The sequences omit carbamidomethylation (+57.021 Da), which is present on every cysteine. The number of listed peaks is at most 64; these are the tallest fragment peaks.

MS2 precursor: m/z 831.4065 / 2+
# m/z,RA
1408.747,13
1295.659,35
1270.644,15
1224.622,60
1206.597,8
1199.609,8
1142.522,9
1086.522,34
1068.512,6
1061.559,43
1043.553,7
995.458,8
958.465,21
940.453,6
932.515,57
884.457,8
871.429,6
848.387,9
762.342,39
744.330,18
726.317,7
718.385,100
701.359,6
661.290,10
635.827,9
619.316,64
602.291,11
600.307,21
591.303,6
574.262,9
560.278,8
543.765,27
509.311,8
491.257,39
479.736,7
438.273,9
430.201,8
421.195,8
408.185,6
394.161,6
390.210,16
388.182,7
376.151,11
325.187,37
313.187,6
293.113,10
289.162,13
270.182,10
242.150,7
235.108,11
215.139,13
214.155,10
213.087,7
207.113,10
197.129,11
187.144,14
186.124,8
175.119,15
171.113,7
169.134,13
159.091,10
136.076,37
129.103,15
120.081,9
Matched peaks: imm. F 120.081, y1 175.119, a2 187.144, b2-H2O 197.129, b2 215.139, y5-NH3 574.262, y5 591.303, y8 848.387, b8 871.429, y9 995.458, y10 1142.522
Sequences that fit: {"TLASFFFGAEDAMVR": "90%"}
Precursor mass error: +3.9 ppm | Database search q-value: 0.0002 | Protein: ATP-dependent Clp protease ATP-binding subunit clpA homolog (clpC, D1J7B8) | Residues: 586-600 | Neutral mass: 1660.798 Da | Residues whose order the peaks leave open: T1-L2, A3-F5, A9-E10, D11-V14
Probably mixed in: DSGKWSTPVQIAYETLVQTTNR, charge 3, m/z 832.09; its peaks: y2 289.162, b4 388.182, y3 390.210, y4 491.257, y5 619.316, b6 661.290, y6 718.385, b7 762.342, y8 932.515, b9 958.465, y9 1061.559, b10 1086.522, b11 1199.609, y10 1224.622, b12 1270.644, y11 1295.659, y12 1408.747

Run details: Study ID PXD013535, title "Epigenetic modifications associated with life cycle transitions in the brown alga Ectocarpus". Origin (species): Ectocarpus siliculosus. The digesting enzyme was trypsin. Instrument: Q Exactive HF-X (fragmentation by HCD).